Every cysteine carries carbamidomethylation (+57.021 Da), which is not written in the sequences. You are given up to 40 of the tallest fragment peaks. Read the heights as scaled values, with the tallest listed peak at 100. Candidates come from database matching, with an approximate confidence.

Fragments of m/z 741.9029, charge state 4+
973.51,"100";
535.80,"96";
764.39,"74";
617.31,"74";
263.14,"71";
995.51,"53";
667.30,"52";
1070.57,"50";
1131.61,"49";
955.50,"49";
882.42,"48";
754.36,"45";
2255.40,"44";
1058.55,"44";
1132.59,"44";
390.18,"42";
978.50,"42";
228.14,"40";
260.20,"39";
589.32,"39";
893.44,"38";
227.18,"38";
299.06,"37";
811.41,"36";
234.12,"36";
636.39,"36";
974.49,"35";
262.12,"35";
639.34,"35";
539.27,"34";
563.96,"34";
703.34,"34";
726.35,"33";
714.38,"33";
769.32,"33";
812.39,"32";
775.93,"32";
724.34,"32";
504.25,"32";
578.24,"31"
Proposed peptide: NFQNIFPPSATLHLSNIPPSVTVDDLK
ID confidence: 60%
Peak assignments:
260.20 → y2
262.12 → b2
390.18 → b3
535.80 → y10 2+
589.32 → y5
617.31 → b5
764.39 → b6
955.50 → y9-H2O
973.51 → y9
995.51 → y19-NH3 2+
1070.57 → y10

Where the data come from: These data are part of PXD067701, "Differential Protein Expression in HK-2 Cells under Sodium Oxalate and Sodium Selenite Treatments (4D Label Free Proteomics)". The analysed material came from Homo sapiens. Experimental condition: strain: HK-2; material: cells. The protein sample was treated with trypsin for digestion. Mass spectrometer Q Exactive, fragmentation HCD.